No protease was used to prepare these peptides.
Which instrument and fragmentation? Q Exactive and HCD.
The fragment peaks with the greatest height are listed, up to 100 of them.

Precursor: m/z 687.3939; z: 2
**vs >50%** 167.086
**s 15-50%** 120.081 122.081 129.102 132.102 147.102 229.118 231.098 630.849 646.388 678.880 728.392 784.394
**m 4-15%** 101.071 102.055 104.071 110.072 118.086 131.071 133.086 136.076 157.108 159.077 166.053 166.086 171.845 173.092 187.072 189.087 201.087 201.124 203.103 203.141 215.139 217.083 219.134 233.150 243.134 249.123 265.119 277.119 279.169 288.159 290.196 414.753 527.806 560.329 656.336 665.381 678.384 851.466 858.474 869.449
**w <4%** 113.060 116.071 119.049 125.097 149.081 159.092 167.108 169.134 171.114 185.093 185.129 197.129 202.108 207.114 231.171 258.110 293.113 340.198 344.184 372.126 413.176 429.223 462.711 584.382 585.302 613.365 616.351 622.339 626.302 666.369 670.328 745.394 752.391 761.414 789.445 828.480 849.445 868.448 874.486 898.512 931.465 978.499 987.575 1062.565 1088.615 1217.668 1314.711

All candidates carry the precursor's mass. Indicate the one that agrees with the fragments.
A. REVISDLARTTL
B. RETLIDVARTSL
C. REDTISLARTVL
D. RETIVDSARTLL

The answer is B, RETLIDVARTSL. b and y ions matched in the spectrum: 5 for A, 12 for B, 4 for C and 5 for D.

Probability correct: 99%
Annotation: Imm-E at 102.055 | y1 at 132.102 | y2-H2O at 201.124 | y2 at 219.134 | internal-ETL at 344.184 | b9 2+ at 527.806 | b5 at 613.365 | y6 at 646.388 | p-H2O 2+ at 678.384 | p-NH3 2+ at 678.880 | b6 at 728.392 | y7 at 761.414 | y8 at 874.486 | b8 at 898.512 | y9 at 987.575 | y10 at 1088.615 | y11 at 1217.668